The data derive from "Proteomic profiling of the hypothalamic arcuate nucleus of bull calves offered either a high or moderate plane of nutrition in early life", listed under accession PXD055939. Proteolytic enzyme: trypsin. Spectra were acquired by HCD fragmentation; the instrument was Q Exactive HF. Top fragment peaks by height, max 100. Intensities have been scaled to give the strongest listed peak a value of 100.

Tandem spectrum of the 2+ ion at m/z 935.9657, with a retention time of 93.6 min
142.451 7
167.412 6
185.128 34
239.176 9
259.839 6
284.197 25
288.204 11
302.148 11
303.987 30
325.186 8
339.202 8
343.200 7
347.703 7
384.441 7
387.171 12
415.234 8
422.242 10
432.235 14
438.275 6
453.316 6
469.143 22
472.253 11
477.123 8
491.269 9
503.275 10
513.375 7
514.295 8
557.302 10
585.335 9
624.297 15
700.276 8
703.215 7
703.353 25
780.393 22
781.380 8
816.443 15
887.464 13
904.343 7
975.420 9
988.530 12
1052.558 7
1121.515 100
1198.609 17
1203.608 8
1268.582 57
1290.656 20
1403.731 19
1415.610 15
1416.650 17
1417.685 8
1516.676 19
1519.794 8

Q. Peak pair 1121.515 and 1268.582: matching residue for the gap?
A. Difference 147.067, in line with phenylalanine (F) (residue mass 147.068).

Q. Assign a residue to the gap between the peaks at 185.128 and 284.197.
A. They sit 99.069 apart, and that matches valine (V) (residue mass 99.068).

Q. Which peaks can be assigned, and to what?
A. {"y3 +FQK": 422.242, "y5 +SD": 624.297, "y7 +GV": 780.393, "y10 +PED": 1121.515, "y11 +F": 1268.582, "y13 +TF": 1516.676, "b2 +IA": 185.128, "b3 +V": 284.197, "b5-H2O": 438.275, "b6-H2O": 585.335, "AVAT internal": 343.200}

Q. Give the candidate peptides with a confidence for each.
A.
* IAVATFFPEDGVSDFQK: 99%

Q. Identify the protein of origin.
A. Threonine synthase like 1 (THNSL1, A0AAA9T2U9), residues 401 to 417.